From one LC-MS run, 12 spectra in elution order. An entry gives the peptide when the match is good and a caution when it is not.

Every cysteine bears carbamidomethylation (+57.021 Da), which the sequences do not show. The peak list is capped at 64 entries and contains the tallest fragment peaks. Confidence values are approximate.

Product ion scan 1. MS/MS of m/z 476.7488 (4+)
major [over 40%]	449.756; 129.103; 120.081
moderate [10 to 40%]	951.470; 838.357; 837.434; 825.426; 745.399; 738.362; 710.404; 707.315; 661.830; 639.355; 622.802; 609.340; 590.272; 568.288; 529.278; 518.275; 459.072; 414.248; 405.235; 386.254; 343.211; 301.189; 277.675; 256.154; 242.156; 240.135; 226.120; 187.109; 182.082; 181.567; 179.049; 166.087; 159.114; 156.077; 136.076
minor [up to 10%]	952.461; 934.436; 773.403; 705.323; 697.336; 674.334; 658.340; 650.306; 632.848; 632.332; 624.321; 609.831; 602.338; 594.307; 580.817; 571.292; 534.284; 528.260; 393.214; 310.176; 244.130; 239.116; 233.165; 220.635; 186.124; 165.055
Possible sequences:
1. SVRAPAGADKNVNRSQSF (prob. 99%)
Modified residues: none; Error: +0.0 ppm; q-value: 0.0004; Source protein: Caskin-1 (CASKIN1, Q8WXD9); Precursor neutral mass: 1902.966 Da; Specificity: one end was not made by the enzyme
Interpreted peaks:
- 120.081: immonium F
- 159.114: a2
- 166.087: y1
- 187.109: b2
- 226.120: PAG internal
- 240.135: APA internal
- 256.154: b5 2+
- 343.211: b3
- 386.254: a4
- 414.248: b4
- 534.284: b11 2+
- 624.321: y5
- 632.332: b13-NH3 2+
- 639.355: b7
- 661.830: y12 2+
- 710.404: b8
- 738.362: y6
- 825.426: b9
- 837.434: y7
- 934.436: y8-NH3
- 951.470: y8

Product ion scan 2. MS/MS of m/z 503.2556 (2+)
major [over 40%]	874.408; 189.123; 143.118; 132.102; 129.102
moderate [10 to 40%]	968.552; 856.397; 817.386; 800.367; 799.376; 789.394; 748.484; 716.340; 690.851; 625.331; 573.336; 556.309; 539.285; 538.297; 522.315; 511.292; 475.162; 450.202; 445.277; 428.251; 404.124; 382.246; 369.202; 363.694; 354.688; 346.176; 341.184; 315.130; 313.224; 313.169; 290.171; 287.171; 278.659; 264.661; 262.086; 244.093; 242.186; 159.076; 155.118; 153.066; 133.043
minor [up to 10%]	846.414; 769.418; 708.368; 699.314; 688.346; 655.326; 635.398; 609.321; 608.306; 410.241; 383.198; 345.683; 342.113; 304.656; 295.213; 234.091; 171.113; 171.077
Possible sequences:
1. KLADQCTGL (prob. 99%)
Modified residues: only the fixed ones; Error: +0.6 ppm; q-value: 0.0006; Precursor neutral mass: 1004.497 Da; Specificity: one end was not made by the enzyme
Interpreted peaks:
- 132.102: y1
- 133.043: immonium C(cam)
- 159.076: TG internal
- 171.113: y2-H2O
- 189.123: y2
- 234.091: CT-CO internal
- 242.186: b2
- 244.093: DQ internal
- 262.086: CT internal
- 278.659: b5 2+
- 290.171: y3
- 295.213: b3-H2O
- 313.224: b3
- 315.130: ADQ internal
- 404.124: DQC internal
- 410.241: b4-H2O
- 428.251: b4
- 450.202: y4
- 475.162: ADQC internal
- 538.297: b5-H2O
- 539.285: b5-NH3
- 556.309: b5
- 688.346: a6
- 699.314: b6-NH3
- 716.340: b6
- 789.394: a7
- 799.376: b7-H2O
- 800.367: b7-NH3
- 817.386: b7
- 846.414: a8
- 856.397: b8-H2O
- 874.408: b8

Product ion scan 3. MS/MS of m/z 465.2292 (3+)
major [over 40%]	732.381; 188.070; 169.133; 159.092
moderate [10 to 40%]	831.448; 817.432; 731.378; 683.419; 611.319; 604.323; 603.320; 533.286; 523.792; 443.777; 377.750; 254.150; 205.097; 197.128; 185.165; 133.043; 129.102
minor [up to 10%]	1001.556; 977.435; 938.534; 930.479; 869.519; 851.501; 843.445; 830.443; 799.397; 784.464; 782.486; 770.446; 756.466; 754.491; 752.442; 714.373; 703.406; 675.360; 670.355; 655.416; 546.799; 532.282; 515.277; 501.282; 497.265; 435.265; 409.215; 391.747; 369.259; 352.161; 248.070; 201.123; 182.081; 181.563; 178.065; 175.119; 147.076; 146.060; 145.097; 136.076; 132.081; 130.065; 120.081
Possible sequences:
1. VIRKGEVSCCW (prob. 95%)
Modified residues: only the fixed ones; Error: +1.1 ppm; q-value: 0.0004; Precursor neutral mass: 1392.666 Da; Specificity: one end was not made by the enzyme
Interpreted peaks:
- 133.043: immonium C(cam)
- 159.092: immonium W
- 185.165: a2
- 205.097: y1
- 369.259: b3
- 391.747: b7 2+
- 435.265: b8 2+
- 515.277: b9 2+
- 683.419: b6
- 754.491: a7
- 782.486: b7
- 851.501: b8-H2O
- 869.519: b8

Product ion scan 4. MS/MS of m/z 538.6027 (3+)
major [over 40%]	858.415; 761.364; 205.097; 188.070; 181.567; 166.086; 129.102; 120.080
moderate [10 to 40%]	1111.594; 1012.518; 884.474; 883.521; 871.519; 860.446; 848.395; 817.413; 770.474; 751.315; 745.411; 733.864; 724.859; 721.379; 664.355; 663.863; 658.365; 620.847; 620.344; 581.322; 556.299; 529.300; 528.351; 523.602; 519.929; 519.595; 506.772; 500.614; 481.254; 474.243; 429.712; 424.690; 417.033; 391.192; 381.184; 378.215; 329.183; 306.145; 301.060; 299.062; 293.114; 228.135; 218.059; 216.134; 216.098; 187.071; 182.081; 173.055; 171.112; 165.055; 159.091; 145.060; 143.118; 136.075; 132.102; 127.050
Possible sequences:
1. GDDSKVQEARKSFF (prob. 99%)
Modified residues: none; Error: +1.1 ppm; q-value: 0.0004; Source protein: Phospholipid phosphatase 3 (PLPP3, O14495); Precursor neutral mass: 1612.786 Da; Specificity: one end was not made by the enzyme
Interpreted peaks:
- 120.080: immonium F
- 145.060: a2
- 166.086: y1
- 173.055: b2
- 378.215: y6 2+
- 481.254: y12 3+
- 506.772: y8 2+
- 519.595: y13 3+
- 519.929: y13 3+ 13C
- 556.299: y9 2+
- 620.344: y10 2+
- 620.847: y10 2+ 13C
- 663.863: y11 2+
- 721.379: y12 2+
- 724.859: b13 2+
- 884.474: y7
- 1012.518: y8
- 1111.594: y9

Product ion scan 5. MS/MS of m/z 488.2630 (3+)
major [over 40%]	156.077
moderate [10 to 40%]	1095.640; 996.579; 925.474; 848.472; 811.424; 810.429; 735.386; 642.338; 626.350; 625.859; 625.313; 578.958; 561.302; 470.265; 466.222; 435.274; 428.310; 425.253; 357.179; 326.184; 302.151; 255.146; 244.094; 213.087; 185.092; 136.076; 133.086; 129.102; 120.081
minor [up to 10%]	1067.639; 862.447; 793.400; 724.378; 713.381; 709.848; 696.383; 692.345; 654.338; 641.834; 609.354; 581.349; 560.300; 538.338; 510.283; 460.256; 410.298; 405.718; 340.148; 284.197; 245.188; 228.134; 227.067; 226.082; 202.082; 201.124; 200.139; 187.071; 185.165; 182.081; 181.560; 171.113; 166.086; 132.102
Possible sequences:
1. DPAGRAGVSNIVAVH (prob. 99%)
Modified residues: none; Error: -1.1 ppm; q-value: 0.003; Source protein: Tryptophan--tRNA ligase, mitochondrial (WARS2, Q9UGM6); Precursor neutral mass: 1461.767 Da; Specificity: one end was not made by the enzyme
Interpreted peaks:
- 156.077: y1
- 185.092: a2
- 213.087: b2
- 228.134: AGV internal
- 255.146: y2
- 284.197: IVA internal
- 326.184: y3
- 425.253: y4
- 510.283: PAGRAG internal
- 538.338: y5
- 560.300: b12-H2O 2+
- 625.313: b7
- 625.859: y13 2+
- 696.383: a8
- 724.378: b8
- 793.400: b9-H2O
- 811.424: b9

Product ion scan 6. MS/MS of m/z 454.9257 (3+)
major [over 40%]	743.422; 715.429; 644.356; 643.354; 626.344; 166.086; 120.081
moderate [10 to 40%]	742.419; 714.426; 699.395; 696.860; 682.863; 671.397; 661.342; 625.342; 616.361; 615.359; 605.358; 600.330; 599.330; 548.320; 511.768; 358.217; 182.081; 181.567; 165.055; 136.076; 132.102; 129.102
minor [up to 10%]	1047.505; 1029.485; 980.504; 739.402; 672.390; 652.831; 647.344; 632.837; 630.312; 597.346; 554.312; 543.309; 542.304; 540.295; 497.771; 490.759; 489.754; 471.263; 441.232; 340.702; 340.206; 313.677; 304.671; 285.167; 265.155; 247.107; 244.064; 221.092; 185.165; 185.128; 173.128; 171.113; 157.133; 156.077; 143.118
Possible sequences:
1. VAIVSEKGEVKGF (prob. 60%)
2. LAALKNM[Oxidation]AHHKL (prob. 5%)
3. other (prob. 35%)
Different peptides fit this precursor.
Precursor neutral mass: 1361.755 Da
Interpreted peaks under the best match:
- 120.081: immonium F
- 143.118: a2
- 166.086: y1
- 171.113: b2
- 490.759: y9 2+
- 540.295: y10 2+
- 599.330: b6
- 980.504: y9

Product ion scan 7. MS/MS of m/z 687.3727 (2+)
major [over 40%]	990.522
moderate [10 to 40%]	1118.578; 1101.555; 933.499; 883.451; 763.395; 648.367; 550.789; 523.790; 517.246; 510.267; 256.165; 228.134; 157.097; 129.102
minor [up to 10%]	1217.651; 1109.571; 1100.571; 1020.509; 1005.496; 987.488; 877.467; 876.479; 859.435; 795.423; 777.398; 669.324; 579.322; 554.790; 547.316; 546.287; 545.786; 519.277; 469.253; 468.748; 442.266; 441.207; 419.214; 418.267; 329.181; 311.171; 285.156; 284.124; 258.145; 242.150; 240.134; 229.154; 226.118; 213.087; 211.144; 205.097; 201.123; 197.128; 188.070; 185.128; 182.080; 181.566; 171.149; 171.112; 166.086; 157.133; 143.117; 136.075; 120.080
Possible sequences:
1. GVVQGGLDTTRSAL (prob. 99%)
Modified residues: none; Error: -0.1 ppm; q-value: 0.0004; Source protein: Perilipin-4 (PLIN4, Q96Q06); Precursor neutral mass: 1372.731 Da; Specificity: one end was not made by the enzyme
Interpreted peaks:
- 129.102: a2
- 143.117: GL-CO internal
- 157.097: b2
- 171.112: GL internal
- 185.128: y2-H2O
- 228.134: VQ internal
- 256.165: b3
- 285.156: VQG internal
- 547.316: y5
- 550.789: y11-H2O 2+
- 648.367: y6
- 763.395: y7
- 876.479: y8
- 933.499: y9
- 990.522: y10
- 1100.571: y11-H2O
- 1101.555: y11-NH3
- 1118.578: y11
- 1217.651: y12

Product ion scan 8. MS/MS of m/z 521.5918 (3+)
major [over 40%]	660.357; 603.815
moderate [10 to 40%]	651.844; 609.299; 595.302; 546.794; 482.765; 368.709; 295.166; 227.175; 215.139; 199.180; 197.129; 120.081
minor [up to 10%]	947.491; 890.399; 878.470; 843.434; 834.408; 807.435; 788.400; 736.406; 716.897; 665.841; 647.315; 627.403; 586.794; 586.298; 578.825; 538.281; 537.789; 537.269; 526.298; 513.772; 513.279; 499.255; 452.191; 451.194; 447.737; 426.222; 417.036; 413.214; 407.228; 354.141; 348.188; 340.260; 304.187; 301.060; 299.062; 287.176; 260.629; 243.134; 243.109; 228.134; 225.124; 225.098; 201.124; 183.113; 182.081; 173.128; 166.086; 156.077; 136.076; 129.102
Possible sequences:
1. SHEPPVQDFISAVH (prob. 90%)
Modified residues: none; Error: +0.7 ppm; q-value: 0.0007; Source protein: Huntingtin (HTT, P42858); Precursor neutral mass: 1561.754 Da; Specificity: one end was not made by the enzyme
Interpreted peaks:
- 120.081: immonium F
- 156.077: y1
- 225.098: b2
- 354.141: b3
- 413.214: y4
- 451.194: b4
- 499.255: y9-H2O 2+
- 526.298: y5
- 647.315: b6
- 788.400: y7
- 890.399: b8

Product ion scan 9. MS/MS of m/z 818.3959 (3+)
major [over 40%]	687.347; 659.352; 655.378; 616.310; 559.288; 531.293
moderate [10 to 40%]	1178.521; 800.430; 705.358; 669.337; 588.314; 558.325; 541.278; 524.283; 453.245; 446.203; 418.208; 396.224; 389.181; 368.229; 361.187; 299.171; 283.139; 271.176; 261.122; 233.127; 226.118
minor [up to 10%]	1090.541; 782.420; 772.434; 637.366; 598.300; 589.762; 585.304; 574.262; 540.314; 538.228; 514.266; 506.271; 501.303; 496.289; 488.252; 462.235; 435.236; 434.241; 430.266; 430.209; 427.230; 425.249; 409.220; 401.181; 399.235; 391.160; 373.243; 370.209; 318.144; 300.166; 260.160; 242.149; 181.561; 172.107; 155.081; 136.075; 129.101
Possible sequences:
1. KVSGSATGTVSDLAPGQSGMDDMKL isolated at M+1 (prob. 30%)
2. other (prob. 70%)
Precursor neutral mass: 2452.166 Da (M+1 peak)
Interpreted peaks:
- 488.252: b11 2+
- 506.271: y4
- 589.762: y11 2+
- 1090.541: b12
- 1178.521: y11

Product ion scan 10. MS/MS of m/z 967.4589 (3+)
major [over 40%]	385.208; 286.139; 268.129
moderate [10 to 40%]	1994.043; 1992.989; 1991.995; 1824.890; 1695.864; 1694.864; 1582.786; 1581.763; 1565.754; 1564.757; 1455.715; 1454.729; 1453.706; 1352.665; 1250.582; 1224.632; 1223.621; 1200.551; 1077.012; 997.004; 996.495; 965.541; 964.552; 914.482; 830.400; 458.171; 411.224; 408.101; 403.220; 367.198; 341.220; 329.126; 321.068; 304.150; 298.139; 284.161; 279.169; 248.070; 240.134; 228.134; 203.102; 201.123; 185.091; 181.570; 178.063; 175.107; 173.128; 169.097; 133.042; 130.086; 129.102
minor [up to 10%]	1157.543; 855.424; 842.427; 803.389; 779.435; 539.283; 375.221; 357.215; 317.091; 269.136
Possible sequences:
1. TTTVVSCCPAELQTEGSN[Deamidated]GKKEVLSGF (prob. 85%)
2. other (prob. 15%)
Modified residues: deamidation on N18; Error: -1.1 ppm; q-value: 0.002; Source protein: Alanyl-tRNA editing protein Aarsd1 (AARSD1, Q9BTE6); Precursor neutral mass: 2899.355 Da
Interpreted peaks:
- 133.042: immonium C(cam)
- 175.107: a2
- 185.091: b2-H2O
- 203.102: b2
- 286.139: b3-H2O
- 298.139: PAE internal
- 304.150: b3
- 329.126: CPA internal
- 357.215: KEV internal
- 375.221: a4
- 385.208: b4-H2O
- 403.220: b4
- 408.101: SCC internal
- 411.224: PAEL internal
- 458.171: CPAE internal
- 539.283: PAELQ internal
- 779.435: y7
- 964.552: y9
- 996.495: y19 2+
- 997.004: y19 2+ 13C
- 1223.621: y12
- 1224.632: y12 13C
- 1352.665: y13
- 1453.706: y14
- 1564.757: y15-NH3
- 1565.754: y15-NH3 13C
- 1581.763: y15
- 1694.864: y16
- 1991.995: y19
- 1992.989: y19 13C

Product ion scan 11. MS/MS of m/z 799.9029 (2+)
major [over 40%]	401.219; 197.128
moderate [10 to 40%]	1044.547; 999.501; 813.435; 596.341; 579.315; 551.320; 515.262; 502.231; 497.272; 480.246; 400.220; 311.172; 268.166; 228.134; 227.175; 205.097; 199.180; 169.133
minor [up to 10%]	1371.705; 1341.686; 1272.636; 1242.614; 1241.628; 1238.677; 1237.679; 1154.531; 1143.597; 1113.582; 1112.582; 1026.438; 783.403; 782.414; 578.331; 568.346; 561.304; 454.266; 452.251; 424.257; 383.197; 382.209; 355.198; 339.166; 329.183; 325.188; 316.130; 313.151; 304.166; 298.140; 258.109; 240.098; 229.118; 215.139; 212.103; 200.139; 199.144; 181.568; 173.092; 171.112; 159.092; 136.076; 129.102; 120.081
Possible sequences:
1. EQVELGEPIGQGRW isolated at M+1 (prob. 90%)
Modified residues: none; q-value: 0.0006; Source protein: Kinase suppressor of Ras 1 (KSR1, Q8IVT5); Precursor neutral mass: 1597.791 Da (M+1 peak)
Interpreted peaks:
- 159.092: immonium W
- 205.097: y1
- 240.098: b2-H2O
- 258.109: b2
- 329.183: a3
- 339.166: b3-H2O
- 813.435: y7
- 999.501: y9
- 1112.582: y10
- 1113.582: y10 13C
- 1241.628: y11

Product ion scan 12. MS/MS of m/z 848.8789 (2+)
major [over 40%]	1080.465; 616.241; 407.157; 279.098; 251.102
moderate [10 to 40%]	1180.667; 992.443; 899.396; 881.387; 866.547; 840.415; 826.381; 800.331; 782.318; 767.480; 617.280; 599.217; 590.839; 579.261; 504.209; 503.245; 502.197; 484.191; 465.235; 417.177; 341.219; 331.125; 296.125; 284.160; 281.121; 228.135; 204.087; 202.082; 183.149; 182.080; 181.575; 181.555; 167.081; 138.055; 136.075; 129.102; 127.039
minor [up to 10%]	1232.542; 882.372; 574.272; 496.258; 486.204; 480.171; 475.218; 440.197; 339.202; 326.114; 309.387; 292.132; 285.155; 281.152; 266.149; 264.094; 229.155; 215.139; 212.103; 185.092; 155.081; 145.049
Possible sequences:
1. DYQPLPGMSENPSVY (prob. 99%)
Modified residues: none; Error: -1.1 ppm; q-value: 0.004; Source protein: Splicing factor U2AF 65 kDa subunit (U2AF2, P26368); Precursor neutral mass: 1695.743 Da; Specificity: one end was not made by the enzyme
Interpreted peaks:
- 136.075: immonium Y
- 182.080: y1
- 251.102: a2
- 266.149: PSV-H2O internal
- 279.098: b2
- 281.152: y2
- 284.160: PSV internal
- 331.125: SEN internal
- 339.202: QPL internal
- 407.157: b3
- 465.235: y4
- 486.204: b4-H2O
- 496.258: PLPGM internal
- 502.197: PGMSE internal
- 504.209: b4
- 616.241: PGMSEN internal
- 1080.465: y10
- 1232.542: b11

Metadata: Organism(s): Homo sapiens. Peptides were produced with chymotrypsin as the protease. Acquired on Orbitrap Eclipse with HCD.